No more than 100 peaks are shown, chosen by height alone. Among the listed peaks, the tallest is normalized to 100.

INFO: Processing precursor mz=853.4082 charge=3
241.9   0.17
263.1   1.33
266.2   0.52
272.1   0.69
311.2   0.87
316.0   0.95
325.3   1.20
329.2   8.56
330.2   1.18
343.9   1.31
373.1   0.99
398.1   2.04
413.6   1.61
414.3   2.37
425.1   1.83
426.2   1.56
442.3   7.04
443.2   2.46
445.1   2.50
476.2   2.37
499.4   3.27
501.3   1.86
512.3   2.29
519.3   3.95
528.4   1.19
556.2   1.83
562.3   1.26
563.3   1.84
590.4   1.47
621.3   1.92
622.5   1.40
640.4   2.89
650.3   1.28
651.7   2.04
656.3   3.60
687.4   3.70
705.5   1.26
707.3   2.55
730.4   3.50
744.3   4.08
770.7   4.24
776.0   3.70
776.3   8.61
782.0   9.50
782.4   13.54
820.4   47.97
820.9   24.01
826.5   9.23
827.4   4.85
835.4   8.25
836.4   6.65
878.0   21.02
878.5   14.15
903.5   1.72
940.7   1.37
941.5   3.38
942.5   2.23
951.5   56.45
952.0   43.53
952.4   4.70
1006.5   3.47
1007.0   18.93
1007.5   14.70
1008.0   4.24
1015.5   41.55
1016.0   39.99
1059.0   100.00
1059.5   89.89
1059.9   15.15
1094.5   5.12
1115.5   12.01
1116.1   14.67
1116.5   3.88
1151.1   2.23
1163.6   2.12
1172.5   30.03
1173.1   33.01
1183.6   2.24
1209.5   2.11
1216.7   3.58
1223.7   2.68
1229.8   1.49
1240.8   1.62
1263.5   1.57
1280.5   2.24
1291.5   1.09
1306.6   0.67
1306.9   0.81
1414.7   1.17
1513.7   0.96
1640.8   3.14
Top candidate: TLNLSQFDPQLWEAMQHESQR (0.99)
Modified residues: none; Theoretical neutral mass: 2557.2020 Da; Mass error: +0.3 ppm
Identified fragments: 519.3 y4, 656.3 y5, 1115.5 y9, 820.4 y13²⁺, 878.0 y14²⁺, 951.5 y15²⁺, 1015.5 y16²⁺, 1059.0 y17²⁺, 744.3 y18³⁺, 1172.5 y19²⁺, 782.4 y19³⁺, 329.2 b3, 442.3 b4, 1006.5 y16-H2O²⁺, 1163.6 y19-H2O²⁺, 512.3 b5-NH3, 640.4 b6-NH3, 1183.6 b20-H2O²⁺, 414.3 a4, 776.3 y19-H2O³⁺ or a7, 443.2 b4 iso1

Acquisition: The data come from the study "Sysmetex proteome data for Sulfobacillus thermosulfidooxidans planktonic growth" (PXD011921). Conditions of this sample: organism: Sulfobacillus thermosulfidooxidans; strain: DSM 9293; genome: GCF_900176145.1; material: planktonic cells. For digestion, trypsin was used. Run on LTQ Orbitrap Elite. Fragments were measured at unit resolution, so match them within 0.5 m/z.